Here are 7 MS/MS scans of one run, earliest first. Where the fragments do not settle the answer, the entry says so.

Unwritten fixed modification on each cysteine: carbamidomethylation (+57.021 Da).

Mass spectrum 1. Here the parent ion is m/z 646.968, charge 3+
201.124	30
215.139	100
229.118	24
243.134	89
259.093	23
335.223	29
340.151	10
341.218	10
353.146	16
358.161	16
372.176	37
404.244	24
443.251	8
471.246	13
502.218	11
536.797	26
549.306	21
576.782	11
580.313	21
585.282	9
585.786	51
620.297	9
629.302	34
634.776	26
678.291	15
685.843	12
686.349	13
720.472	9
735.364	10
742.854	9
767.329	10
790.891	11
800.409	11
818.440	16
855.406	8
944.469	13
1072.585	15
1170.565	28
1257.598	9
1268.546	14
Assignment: IEEVLSPEGS[Phospho]PSK[Label:2H(4)]S[Phospho]PSK[Label:2H(4)]
How sure: fairly confident, 90%
Next best: IEEVLSPEGSPS[Phospho]K[Label:2H(4)]S[Phospho]PSK[Label:2H(4)] (doubtful, 5%)
These differ only in where the modification sits.
Intensity explained: 74%
Annotation, assuming the first: 335.223 -> y3+ +PSK[Label:2H(4)], 502.218 -> y4+ +S[Phospho], 1268.546 -> y11+, 634.776 -> y11++, 678.291 -> y12++ +S, 243.134 -> b2+ +IE, 372.176 -> b3+ +E, 471.246 -> b4+ +V, 404.244 -> y4-H3PO4+, 944.469 -> y9-H3PO4+, 1170.565 -> y11-H3PO4+, 585.786 -> y11-H3PO4++, 1257.598 -> y12-H3PO4+, 629.302 -> y12-H3PO4++, 685.843 -> y13-H3PO4++, 215.139 -> a2+, 443.251 -> a4+, 201.124 -> int(LS), 229.118 -> int(EV), 259.093 -> int(EE), 340.151 -> int(EEV-H2O), 358.161 -> int(EEV), 686.349 -> y13-H3PO4++ isotope

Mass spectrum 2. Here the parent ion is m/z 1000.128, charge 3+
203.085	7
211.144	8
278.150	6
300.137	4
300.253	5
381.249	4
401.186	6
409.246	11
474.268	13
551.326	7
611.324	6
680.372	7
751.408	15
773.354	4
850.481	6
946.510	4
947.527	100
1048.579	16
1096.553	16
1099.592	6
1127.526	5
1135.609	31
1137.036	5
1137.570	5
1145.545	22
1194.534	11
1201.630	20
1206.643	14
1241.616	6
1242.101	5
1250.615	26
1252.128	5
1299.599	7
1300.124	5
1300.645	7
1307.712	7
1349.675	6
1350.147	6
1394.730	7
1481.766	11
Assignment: MAPTPIPTR[Label:13C(6)]S[Phospho]PS[Phospho]DSSTASTPVAEQIER[Label:13C(6)]
How sure: tentative, 45%
Next best: MAPTPIPT[Phospho]R[Label:13C(6)]S[Phospho]PSDSSTASTPVAEQIER[Label:13C(6)] (doubtful, 30%); MAPTPIPTR[Label:13C(6)]S[Phospho]PSDS[Phospho]STASTPVAEQIER[Label:13C(6)] (doubtful, 10%); MAPTPIPT[Phospho]R[Label:13C(6)]SPS[Phospho]DSSTASTPVAEQIER[Label:13C(6)] (doubtful, 5%)
These differ only in where the modification sits.
Annotation, assuming the first: 551.326 -> y4+, 680.372 -> y5+ +E, 751.408 -> y6+ +A, 850.481 -> y7+ +V, 947.527 -> y8+ +P, 474.268 -> y8++, 1048.579 -> y9+ +T, 1135.609 -> y10+ +S, 1206.643 -> y11+ +A, 1307.712 -> y12+ +T, 1394.730 -> y13+ +S, 1481.766 -> y14+ +S, 1194.534 -> y21++, 1299.599 -> y23++ +PI, 203.085 -> b2+ +MA, 300.137 -> b3+ +P, 401.186 -> b4+ +T, 611.324 -> b6+ +PI, 1145.545 -> y21-H3PO4++, 1250.615 -> y23-H3PO4++, 1349.675 -> y25-H3PO4++, 211.144 -> int(PI), 409.246 -> int(PTPI)

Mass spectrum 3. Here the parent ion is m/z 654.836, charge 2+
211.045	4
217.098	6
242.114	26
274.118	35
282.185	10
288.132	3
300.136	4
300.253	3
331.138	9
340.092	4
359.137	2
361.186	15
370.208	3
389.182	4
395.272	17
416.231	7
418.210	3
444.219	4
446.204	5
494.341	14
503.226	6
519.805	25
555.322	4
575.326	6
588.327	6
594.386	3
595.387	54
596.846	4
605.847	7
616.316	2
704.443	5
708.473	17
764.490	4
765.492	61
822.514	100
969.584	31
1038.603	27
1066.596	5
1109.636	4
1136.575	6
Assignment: TAS[Phospho]FGGITVLTR[Label:13C(6)]
How sure: confident, 99%
Intensity explained: 77%
Annotation: 282.185 -> y2+ +TR[Label:13C(6)], 395.272 -> y3+ +L, 494.341 -> y4+ +V, 595.387 -> y5+ +T, 708.473 -> y6+ +I, 765.492 -> y7+ +G, 822.514 -> y8+ +G, 969.584 -> y9+ +F, 1136.575 -> y10+ +S[Phospho], 340.092 -> b3+ +TAS[Phospho], 1038.603 -> y10-H3PO4+, 519.805 -> y10-H3PO4++, 1109.636 -> y11-H3PO4+, 555.322 -> y11-H3PO4++, 242.114 -> b3-H3PO4+, 389.182 -> b4-H3PO4+, 446.204 -> b5-H3PO4+, 503.226 -> b6-H3PO4+, 616.316 -> b7-H3PO4+, 605.847 -> precursor-H3PO4++

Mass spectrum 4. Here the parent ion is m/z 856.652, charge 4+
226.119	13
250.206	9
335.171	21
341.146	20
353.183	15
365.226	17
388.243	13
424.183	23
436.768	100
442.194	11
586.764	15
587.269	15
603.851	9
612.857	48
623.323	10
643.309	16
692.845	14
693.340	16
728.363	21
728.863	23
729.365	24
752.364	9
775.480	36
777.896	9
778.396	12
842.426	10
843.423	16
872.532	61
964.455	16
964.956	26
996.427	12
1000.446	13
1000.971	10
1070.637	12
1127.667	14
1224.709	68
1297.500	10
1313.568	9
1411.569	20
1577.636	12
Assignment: TS[Phospho]SDSALHTSVMNPSPQDTYPGPTPPSILPSR[Label:13C(6)]
How sure: doubtful, 20%
Next best: T[Phospho]SSDSALHTSVMNPSPQDTYPGPTPPSILPSR[Label:13C(6)] (doubtful, 20%); TSS[Phospho]DSALHTSVMNPSPQDTYPGPTPPSILPSR[Label:13C(6)] (doubtful, 15%); TSSDSALHTS[Phospho]VMNPSPQDTYPGPTPPSILPSR[Label:13C(6)] (doubtful, 15%); something unlisted (doubtful, 30%)
These differ only in where the modification sits.
Annotation, assuming the first: 365.226 -> y3+ +PSR[Label:13C(6)], 775.480 -> y7+, 388.243 -> y7++, 872.532 -> y8+ +P, 436.768 -> y8++, 1070.637 -> y10+ +PT, 1127.667 -> y11+ +G, 1224.709 -> y12+ +P, 612.857 -> y12++, 1297.500 -> b12+, 1411.569 -> b13+ +N, 603.851 -> y12-H2O++, 1313.568 -> b13-H3PO4+, 1577.636 -> b15-H2O+, 226.119 -> int(PQ), 341.146 -> int(PQD), 353.183 -> int(PGPT), 442.194 -> int(PQDT)

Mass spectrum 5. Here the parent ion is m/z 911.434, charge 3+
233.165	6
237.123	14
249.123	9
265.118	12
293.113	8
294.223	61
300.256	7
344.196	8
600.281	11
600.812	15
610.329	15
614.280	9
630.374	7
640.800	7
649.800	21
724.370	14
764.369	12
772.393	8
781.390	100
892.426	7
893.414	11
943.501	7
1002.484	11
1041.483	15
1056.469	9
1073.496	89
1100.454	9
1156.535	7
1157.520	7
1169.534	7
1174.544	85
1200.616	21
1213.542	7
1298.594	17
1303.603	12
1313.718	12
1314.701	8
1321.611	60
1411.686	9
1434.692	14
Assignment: VVTEK[Label:2H(4)]S[Phospho]PTDWALFTYEGNSNDIR[Label:13C(6)]
How sure: leaning, 80%
Next best: VVT[Phospho]EK[Label:2H(4)]SPTDWALFTYEGNSNDIR[Label:13C(6)] (doubtful, 15%)
These differ only in where the modification sits.
Annotation, assuming the first: 294.223 -> y2+ +IR[Label:13C(6)], 610.329 -> y5+ +SND, 724.370 -> y6+ +N, 781.390 -> y7+ +G, 1073.496 -> y9+ +YE, 1174.544 -> y10+ +T, 1321.611 -> y11+ +F, 1434.692 -> y12+ +L, 1041.483 -> b9+, 614.280 -> b10++ +W, 1298.594 -> b11+ +A, 649.800 -> b11++, 1411.686 -> b12+ +L, 764.369 -> y7-NH3+, 892.426 -> y8-H2O+, 893.414 -> y8-NH3+, 1056.469 -> y9-NH3+, 1156.535 -> y10-H2O+, 1157.520 -> y10-NH3+, 1303.603 -> y11-H2O+, 630.374 -> b6-H3PO4+, 943.501 -> b9-H3PO4+, 1200.616 -> b11-H3PO4+, 600.812 -> b11-H3PO4++, 640.800 -> b11-H2O++, 1313.718 -> b12-H3PO4+, 237.123 -> int(TY-CO), 249.123 -> int(FT), 265.118 -> int(TY), 293.113 -> int(YE)

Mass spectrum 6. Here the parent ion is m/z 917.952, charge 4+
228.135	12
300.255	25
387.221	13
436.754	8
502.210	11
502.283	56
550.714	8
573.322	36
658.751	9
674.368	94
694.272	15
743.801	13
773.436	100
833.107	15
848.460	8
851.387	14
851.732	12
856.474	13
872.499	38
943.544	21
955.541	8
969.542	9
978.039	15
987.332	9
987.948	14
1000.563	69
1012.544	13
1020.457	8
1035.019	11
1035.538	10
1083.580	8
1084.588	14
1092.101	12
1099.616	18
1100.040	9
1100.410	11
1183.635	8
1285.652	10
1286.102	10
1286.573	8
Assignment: VAS[Phospho]CSCELLTDAVDLPR[Label:13C(6)]PPETTAVGAVVTAPHSR[Label:13C(6)]
How sure: tentative, 45%
Next best: VASCS[Phospho]CELLTDAVDLPR[Label:13C(6)]PPETTAVGAVVTAPHSR[Label:13C(6)] (tentative, 40%); something unlisted (doubtful, 15%)
These differ only in where the modification sits.
Annotation, assuming the first: 502.283 -> y4+, 573.322 -> y5+ +A, 674.368 -> y6+ +T, 773.436 -> y7+ +V, 387.221 -> y7++, 872.499 -> y8+ +V, 436.754 -> y8++, 943.544 -> y9+ +A, 1000.563 -> y10+ +G, 848.460 -> y17++, 978.039 -> y19++ +PR[Label:13C(6)], 1092.101 -> y21++ +DL, 987.332 -> b8+, 1100.410 -> b9+ +L, 969.542 -> y19-NH3++, 1083.580 -> y21-NH3++, 1100.040 -> b20-H3PO4++, 228.135 -> int(AVG)

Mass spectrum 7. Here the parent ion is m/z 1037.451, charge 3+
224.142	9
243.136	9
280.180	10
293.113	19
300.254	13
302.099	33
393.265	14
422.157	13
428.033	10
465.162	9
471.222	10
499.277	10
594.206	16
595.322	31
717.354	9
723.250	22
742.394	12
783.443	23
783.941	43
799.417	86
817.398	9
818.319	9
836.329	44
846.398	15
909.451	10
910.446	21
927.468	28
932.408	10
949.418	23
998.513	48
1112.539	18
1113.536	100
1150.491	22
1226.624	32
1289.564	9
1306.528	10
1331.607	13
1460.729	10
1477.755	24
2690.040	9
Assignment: DGEYEELLNSSSIS[Phospho]S[Phospho]LLDAQGFSDLEK[Label:2H(4)]
How sure: doubtful, 30%
Next best: DGEYEELLNSSS[Phospho]IS[Phospho]SLLDAQGFSDLEK[Label:2H(4)] (doubtful, 20%); DGEYEELLNSSS[Phospho]ISS[Phospho]LLDAQGFSDLEK[Label:2H(4)] (doubtful, 15%); DGEYEELLNSS[Phospho]SIS[Phospho]SLLDAQGFSDLEK[Label:2H(4)] (doubtful, 15%); something unlisted (doubtful, 20%)
These differ only in where the modification sits.
Annotation, assuming the first: 280.180 -> y2+ +EK[Label:2H(4)], 393.265 -> y3+ +L, 595.322 -> y5+ +SD, 742.394 -> y6+ +F, 799.417 -> y7+ +G, 927.468 -> y8+ +Q, 998.513 -> y9+ +A, 1113.536 -> y10+ +D, 1226.624 -> y11+ +L, 302.099 -> b3+ +DGE, 465.162 -> b4+ +Y, 594.206 -> b5+ +E, 723.250 -> b6+ +E, 836.329 -> b7+ +L, 949.418 -> b8+ +L, 1150.491 -> b10+ +NS, 910.446 -> y8-NH3+, 818.319 -> b7-H2O+, 243.136 -> int(EL), 293.113 -> int(EY), 422.157 -> int(EYE)

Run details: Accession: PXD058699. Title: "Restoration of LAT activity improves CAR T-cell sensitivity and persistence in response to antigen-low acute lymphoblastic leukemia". Species sampled: Homo sapiens. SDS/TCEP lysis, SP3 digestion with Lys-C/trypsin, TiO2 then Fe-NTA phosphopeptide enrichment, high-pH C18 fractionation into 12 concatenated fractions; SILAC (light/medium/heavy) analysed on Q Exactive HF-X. Sample conditions: strain: Jurkat (CD22BBz CAR clone) co-incubated with NALM6; material: cells; time: 15 min co-incubation; extract: phosphopeptides (TiO2 and Fe-NTA enrichment); fraction: high pH fraction 5. Peptides were produced with trypsin as the protease. Tandem mass spectra were obtained on Q Exactive HF-X by means of HCD fragmentation.